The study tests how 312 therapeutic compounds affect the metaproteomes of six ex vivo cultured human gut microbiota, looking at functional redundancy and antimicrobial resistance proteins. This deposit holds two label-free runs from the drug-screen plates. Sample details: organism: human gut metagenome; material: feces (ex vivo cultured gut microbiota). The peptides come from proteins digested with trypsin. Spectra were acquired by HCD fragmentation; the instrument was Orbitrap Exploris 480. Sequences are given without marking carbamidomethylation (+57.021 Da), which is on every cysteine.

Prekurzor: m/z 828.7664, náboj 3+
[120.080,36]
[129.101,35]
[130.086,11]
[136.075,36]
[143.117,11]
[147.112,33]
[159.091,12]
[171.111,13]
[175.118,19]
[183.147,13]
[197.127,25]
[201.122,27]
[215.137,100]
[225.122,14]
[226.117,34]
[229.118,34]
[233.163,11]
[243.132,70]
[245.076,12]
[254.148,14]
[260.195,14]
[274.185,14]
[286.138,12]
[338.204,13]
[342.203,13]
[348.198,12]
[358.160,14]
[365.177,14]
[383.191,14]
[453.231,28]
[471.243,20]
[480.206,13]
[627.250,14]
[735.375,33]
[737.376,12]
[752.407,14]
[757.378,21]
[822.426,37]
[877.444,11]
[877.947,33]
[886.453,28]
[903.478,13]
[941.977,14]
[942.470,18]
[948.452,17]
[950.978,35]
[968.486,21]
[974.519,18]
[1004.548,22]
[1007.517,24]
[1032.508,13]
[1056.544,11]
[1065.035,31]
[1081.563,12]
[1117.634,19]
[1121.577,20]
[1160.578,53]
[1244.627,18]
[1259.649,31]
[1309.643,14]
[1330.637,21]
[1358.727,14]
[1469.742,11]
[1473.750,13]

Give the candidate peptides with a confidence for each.
ELLDLEQGLDVVGEAGTREEAIK [0.99]

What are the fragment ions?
[(129.101, "y1-H2O"), (130.086, "y1-NH3"), (143.117, "int GL-CO"), (147.112, "y1"), (171.111, "int GL"), (201.122, "int LD-CO"), (215.137, "a2"), (225.122, "b2-H2O"), (229.118, "int LD"), (243.132, "b2"), (260.195, "y2"), (286.138, "int GLD"), (338.204, "b3-H2O"), (342.203, "int LLD"), (358.160, "int DLE"), (453.231, "b4-H2O"), (471.243, "b4"), (737.376, "y14++"), (822.426, "y16++"), (877.444, "y17-H2O++"), (877.947, "y17-NH3++"), (886.453, "y17++"), (903.478, "y8"), (941.977, "y18-H2O++"), (942.470, "y18-NH3++"), (950.978, "y18++"), (974.519, "y9"), (1007.517, "y19++"), (1065.035, "y20++"), (1121.577, "y21++"), (1160.578, "y11"), (1259.649, "y12"), (1358.727, "y13"), (1473.750, "y14")]

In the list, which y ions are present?
y1, y2, y8, y9, y11, y12, y13, y14, y16, y17, y18, y19, y20 and y21.

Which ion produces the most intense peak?
The peak at m/z 215.137 is the ion a2, which here means the first 2 residues (EL), charge 1+, minus CO.

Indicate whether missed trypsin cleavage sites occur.
Yes, 1: after R18.